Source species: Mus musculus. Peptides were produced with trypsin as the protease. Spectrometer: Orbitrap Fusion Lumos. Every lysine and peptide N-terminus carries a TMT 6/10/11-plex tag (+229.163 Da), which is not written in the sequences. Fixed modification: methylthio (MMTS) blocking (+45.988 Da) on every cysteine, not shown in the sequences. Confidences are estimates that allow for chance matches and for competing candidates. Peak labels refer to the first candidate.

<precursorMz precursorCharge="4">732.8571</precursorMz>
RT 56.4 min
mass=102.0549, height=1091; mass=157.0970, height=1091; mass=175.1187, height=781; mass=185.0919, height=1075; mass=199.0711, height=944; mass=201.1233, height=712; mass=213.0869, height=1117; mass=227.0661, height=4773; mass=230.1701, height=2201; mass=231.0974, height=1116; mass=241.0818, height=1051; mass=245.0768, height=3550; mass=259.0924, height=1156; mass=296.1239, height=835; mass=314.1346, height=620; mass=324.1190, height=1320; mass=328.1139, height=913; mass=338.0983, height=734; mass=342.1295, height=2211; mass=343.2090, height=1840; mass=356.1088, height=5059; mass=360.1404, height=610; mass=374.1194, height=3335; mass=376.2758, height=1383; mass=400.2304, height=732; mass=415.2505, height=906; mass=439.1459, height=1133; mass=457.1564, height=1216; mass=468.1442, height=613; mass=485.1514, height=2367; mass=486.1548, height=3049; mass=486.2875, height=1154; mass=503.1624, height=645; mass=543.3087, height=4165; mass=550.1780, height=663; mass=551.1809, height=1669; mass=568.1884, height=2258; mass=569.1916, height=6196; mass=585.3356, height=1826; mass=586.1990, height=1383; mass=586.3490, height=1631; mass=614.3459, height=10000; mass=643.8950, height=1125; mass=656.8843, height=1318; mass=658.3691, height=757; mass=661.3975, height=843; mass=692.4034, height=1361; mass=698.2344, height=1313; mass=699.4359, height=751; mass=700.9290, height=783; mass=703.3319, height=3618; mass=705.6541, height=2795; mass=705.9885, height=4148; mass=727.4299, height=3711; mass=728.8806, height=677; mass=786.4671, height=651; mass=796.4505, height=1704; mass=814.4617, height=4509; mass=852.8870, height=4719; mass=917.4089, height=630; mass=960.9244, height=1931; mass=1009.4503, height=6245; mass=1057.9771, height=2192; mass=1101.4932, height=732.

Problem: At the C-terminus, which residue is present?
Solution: Arginine, R.

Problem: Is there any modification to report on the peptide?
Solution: Modifications to report: none.

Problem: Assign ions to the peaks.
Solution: b5 (614.35), y18^2+ (1009.45), y15^2+ (852.89), b7 (814.46), b4 (543.31), y19^3+ 13C (705.99), b6 (727.43), y12^2+ (703.33), y19^3+ (705.65), tag ion (230.17), y19^2+ (1057.98), y17^2+ (960.92), y3 (343.21), y5 (585.34), b7-H2O (796.45), a5 (586.35), b3 (486.29), immonium E (102.05), internal-SP-CO (157.10), internal-SP (185.09), b2 (415.25), internal-PSE-H2O (296.12), y1 (175.12), a6 (699.44), y20^2+ (1101.49), internal-IS (201.12), a7 (786.47), y16^2+ (917.41), internal-PSE (314.13)

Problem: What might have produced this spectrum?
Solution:
#1 NAAGAISPPSEPSDAITCRDDLEAPR, probability 0.99